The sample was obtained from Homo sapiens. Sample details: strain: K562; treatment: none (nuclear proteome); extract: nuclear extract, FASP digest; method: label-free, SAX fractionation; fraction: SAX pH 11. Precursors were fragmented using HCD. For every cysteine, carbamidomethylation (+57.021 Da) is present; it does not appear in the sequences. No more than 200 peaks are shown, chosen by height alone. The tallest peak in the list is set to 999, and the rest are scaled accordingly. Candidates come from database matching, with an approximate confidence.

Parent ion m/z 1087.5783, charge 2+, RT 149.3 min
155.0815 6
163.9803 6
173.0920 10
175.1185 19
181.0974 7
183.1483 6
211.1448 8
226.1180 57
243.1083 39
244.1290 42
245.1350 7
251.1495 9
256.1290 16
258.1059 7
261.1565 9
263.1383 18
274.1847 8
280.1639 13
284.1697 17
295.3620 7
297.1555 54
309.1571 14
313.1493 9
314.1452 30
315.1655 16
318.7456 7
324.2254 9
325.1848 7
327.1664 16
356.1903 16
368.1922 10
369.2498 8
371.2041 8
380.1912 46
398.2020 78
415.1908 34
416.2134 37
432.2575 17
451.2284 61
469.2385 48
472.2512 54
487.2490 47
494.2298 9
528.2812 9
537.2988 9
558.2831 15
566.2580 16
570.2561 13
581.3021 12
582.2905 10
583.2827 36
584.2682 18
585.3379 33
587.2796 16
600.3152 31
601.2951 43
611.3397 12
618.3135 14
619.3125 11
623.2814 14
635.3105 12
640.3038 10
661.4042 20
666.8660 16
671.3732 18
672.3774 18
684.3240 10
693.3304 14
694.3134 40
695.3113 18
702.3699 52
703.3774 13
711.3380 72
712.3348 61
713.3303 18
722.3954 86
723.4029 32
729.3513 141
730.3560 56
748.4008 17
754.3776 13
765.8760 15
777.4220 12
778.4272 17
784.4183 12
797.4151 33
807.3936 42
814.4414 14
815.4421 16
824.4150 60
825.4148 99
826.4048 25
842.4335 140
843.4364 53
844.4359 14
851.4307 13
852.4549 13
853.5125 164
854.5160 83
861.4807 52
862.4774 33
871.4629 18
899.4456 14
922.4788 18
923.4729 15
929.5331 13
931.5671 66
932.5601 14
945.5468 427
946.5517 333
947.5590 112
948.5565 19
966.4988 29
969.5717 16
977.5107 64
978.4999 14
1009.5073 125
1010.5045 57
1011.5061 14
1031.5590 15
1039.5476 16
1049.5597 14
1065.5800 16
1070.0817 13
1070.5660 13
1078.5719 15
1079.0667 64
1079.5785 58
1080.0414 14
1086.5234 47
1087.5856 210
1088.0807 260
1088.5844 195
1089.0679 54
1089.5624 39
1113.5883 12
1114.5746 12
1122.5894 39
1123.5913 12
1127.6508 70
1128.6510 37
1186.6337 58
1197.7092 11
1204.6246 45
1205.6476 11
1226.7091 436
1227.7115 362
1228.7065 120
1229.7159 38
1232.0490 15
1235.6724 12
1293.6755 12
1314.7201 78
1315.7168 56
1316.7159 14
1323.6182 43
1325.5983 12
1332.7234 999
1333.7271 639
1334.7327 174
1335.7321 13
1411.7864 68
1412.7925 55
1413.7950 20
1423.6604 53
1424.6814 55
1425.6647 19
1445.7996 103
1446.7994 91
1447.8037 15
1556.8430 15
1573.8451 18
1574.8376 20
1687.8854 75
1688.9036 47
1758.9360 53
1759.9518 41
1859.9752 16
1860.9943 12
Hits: {"AATATANQIPIISAEHLTSHK": "almost certain"}
Modified residues: none; Elemental formula: C94H156N28O31; Share of listed intensity explained: 55%; From protein: Muscleblind-like protein 1 (MBNL1, Q9NR56); Location: 363-383
Ions assigned:
  155.0815 internal AT-18
  173.0920 internal AT
  183.1483 internal IP-28
  211.1448 internal IP
  226.1180 b3-18
  243.1083 internal NQ
  244.1290 b3
  245.1350 b3 M+1
  251.1495 internal HL
  284.1697 y2
  297.1555 b4-18
  314.1452 internal ANQ
  315.1655 b4
  324.2254 internal IPI
  356.1903 internal NQI
  371.2041 y3
  380.1912 internal EHL
  398.2020 b5-18
  415.1908 internal TANQ
  416.2134 b5
  451.2284 internal AEHL
  469.2385 b6-18
  472.2512 y4
  487.2490 b6
  583.2827 b7-18
  584.2682 b7-17
  585.3379 y5
  601.2951 b7
  611.3397 internal PIISAE
  666.8660 y12(2+)
  711.3380 b8-18
  712.3348 b8-18 M+1
  722.3954 y6
  723.4029 y6 M+1
  729.3513 b8
  730.3560 b8 M+1
  778.4272 y14-18(2+)
  814.4414 a9
  824.4150 b9-18
  825.4148 b9-17
  842.4335 b9
  843.4364 b9 M+1
  844.4359 b9 M+2
  851.4307 y7
  871.4629 y16-17(2+)
  922.4788 y8
  1009.5073 y9
  1010.5045 y9 M+1
  1011.5061 y9 M+2
  1078.5719 p-18(2+)
  1079.0667 p-17(2+)
  1087.5856 p(2+)
  1088.0807 p(2+) M+1
  1088.5844 p(2+) M+2
  1122.5894 y10
  1123.5913 y10 M+1
  1235.6724 y11
  1314.7201 y12-18
  1315.7168 y12-18 M+1
  1316.7159 y12-18 M+2
  1332.7234 y12
  1333.7271 y12 M+1
  1334.7327 y12 M+2
  1335.7321 y12 M+3
  1445.7996 y13
  1446.7994 y13 M+1
  1447.8037 y13 M+2
  1556.8430 y14-17
  1573.8451 y14
  1574.8376 y14 M+1
  1687.8854 y15
  1758.9360 y16
  1759.9518 y16 M+1
  1859.9752 y17
  1860.9943 y17 M+1